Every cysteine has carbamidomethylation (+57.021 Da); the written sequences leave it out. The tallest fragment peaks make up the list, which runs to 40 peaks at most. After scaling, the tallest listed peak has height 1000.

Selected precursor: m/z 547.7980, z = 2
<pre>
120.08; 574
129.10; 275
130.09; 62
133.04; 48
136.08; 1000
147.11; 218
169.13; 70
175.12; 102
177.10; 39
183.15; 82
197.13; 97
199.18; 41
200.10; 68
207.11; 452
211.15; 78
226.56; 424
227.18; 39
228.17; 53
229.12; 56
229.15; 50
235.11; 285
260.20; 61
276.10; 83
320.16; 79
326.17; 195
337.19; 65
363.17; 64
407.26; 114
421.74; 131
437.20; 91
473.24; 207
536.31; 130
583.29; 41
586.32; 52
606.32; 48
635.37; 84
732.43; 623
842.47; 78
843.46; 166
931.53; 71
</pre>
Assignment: YAQPVEFLK
Estimated probability: 0.99
Calculated monoisotopic mass: 1093.5808 Da
Intensity explained: 79%
Backbone bonds with an ion: 8 of 8
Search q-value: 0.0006
Source protein: Polysaccharide biosynthesis protein (CBS1_08365, A0AAE5XDH3)
Position in protein: 90-98
Observed mass: 1093.581 Da
Residues the ladder does not order: none
Ions assigned:
imm F	120.08
y1-H2O	129.10
y1-NH3	130.09
imm Y	136.08
y1	147.11
int PV-CO	169.13
int PV	197.13
int AQ	200.10
a2	207.11
int VE	229.12
b2	235.11
y2	260.20
int PVE	326.17
b3	363.17
y3	407.26
y7-H2O²⁺	421.74
int PVEF	473.24
y4	536.31
int PVEFL	586.32
y5	635.37
y6	732.43
y7-H2O	842.47
y7-NH3	843.46
y8	931.53

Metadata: The sample was prepared from Fervidobacterium changbaicum. Experimental condition: strain: CBS-1; genome: CP026721. The protein sample was treated with trypsin for digestion. Data were collected on Orbitrap Exploris 480.